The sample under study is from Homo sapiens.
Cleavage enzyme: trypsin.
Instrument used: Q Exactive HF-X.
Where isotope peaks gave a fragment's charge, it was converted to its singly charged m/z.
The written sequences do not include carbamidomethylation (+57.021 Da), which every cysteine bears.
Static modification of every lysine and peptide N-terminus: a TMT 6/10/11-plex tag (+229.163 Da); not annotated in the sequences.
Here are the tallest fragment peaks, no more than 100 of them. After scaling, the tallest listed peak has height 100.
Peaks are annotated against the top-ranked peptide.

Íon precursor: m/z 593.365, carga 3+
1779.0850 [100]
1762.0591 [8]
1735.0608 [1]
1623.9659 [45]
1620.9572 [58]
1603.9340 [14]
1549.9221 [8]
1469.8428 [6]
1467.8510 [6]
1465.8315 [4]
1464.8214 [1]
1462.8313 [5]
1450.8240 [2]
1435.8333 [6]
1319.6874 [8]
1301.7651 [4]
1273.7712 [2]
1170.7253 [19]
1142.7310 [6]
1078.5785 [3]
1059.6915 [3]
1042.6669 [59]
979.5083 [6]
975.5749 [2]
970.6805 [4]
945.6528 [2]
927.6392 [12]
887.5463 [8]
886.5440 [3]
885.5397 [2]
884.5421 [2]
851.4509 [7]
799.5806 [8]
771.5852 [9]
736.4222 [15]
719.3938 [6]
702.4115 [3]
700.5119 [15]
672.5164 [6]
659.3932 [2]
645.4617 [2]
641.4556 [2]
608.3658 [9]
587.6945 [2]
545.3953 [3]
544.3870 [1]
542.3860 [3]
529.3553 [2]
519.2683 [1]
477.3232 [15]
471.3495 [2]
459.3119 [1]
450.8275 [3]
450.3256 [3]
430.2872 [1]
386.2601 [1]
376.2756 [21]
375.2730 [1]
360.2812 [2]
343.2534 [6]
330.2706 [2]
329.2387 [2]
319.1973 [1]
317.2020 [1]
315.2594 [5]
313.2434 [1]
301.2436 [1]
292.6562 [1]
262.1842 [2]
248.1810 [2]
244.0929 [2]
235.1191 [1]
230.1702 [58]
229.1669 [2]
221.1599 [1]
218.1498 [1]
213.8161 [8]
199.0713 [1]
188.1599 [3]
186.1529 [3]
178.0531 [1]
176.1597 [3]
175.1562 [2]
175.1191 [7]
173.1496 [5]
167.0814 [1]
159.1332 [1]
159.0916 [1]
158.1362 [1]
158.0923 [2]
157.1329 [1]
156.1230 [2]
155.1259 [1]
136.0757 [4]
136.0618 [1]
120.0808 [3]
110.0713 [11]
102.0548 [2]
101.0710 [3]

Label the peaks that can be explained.
376.28 y(1), 477.32 y(2), 608.37 y(3), 736.42 y(4), 851.45 y(5), 979.51 y(6), 1078.58 y(7), 1435.83 y(8), 343.25 b(1), 700.51 b(2), 799.58 b(3), 927.64 b(4), 1042.67 b(5), 1170.73 b(6), 1301.77 b(7), 459.31 y(2)-H2O, 719.39 y(4)-NH3, 315.26 a(1), 672.52 a(2), 771.59 a(3), 1142.73 a(6), 1273.77 a(7), 587.69 precursor-NH3^3, 101.07 imm Q, 230.17 intact tag

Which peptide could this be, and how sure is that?
LKVQDQMTK 0.99

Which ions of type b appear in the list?
b1, b2, b3, b4, b5, b6 and b7.